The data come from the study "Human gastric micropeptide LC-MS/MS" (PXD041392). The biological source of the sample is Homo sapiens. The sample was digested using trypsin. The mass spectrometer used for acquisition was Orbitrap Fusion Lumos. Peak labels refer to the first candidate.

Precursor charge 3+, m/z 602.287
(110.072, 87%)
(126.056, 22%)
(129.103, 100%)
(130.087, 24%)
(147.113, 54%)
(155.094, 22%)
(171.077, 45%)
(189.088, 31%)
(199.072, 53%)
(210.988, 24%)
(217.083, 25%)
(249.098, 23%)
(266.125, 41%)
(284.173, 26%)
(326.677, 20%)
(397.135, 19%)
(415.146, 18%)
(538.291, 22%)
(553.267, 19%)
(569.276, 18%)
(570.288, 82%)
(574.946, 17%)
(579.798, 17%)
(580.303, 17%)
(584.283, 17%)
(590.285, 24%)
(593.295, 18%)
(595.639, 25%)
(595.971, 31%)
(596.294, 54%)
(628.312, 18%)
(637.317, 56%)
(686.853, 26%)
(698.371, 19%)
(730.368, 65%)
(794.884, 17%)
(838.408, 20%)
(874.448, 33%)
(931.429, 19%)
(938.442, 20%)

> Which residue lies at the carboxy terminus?
Lysine (K)

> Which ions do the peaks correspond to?
y1 +K at 147.11 | y2 +H at 284.17 | y7 at 931.43 | y9++ +KV at 579.80 | y10++ +D at 637.32 | y11++ +V at 686.85 | y12++ +S at 730.37 | y13++ +E at 794.88 | y14++ +S at 838.41 | b2 +ES at 217.08 | y1-H2O at 129.10 | y1-NH3 at 130.09 | y5-NH3++ at 326.68 | y10-H2O++ at 628.31 | y12-CH4SO++ at 698.37 | b2-H2O at 199.07 | b4-H2O at 415.15 | a2 at 189.09 | immonium H at 110.07 | y9++ iso1 at 580.30

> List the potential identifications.
  ESESVDKVM[+15.9949]DQKEHK (99%)

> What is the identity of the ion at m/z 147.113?
m/z 147.113 is due to y1, that is, the last residue (K), charge 1+.

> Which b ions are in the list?
b2.